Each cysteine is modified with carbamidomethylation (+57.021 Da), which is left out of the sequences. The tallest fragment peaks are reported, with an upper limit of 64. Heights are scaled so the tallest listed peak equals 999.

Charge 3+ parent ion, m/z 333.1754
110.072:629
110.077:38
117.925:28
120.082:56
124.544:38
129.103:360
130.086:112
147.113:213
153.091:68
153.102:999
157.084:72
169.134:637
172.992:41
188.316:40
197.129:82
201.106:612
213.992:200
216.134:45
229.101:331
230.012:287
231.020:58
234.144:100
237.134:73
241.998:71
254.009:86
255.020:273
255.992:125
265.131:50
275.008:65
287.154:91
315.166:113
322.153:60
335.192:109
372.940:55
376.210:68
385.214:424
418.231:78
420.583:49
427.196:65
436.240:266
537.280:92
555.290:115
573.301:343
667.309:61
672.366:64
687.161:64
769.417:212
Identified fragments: y1 = 147.11, y2 = 234.14, y3 = 335.19, y4 = 436.24, y5 = 573.30, y5++ = 287.15, y6 = 672.37, y7 = 769.42, y7++ = 385.21, b2 = 229.10, y1-H2O = 129.10, y1-NH3 = 130.09, y2-H2O = 216.13, y4-H2O = 418.23, y5-H2O = 555.29, y7-H2O++ = 376.21, a2 = 201.11, int(PV-CO) = 169.13, int(PV) = 197.13, int(VH) = 237.13, int(HTTS) = 427.20, immonium H = 110.07
Assignment: PMPVHTTSK (0.99)
Modified residues: none

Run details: Species: Homo sapiens. The data were collected using HCD fragmentation.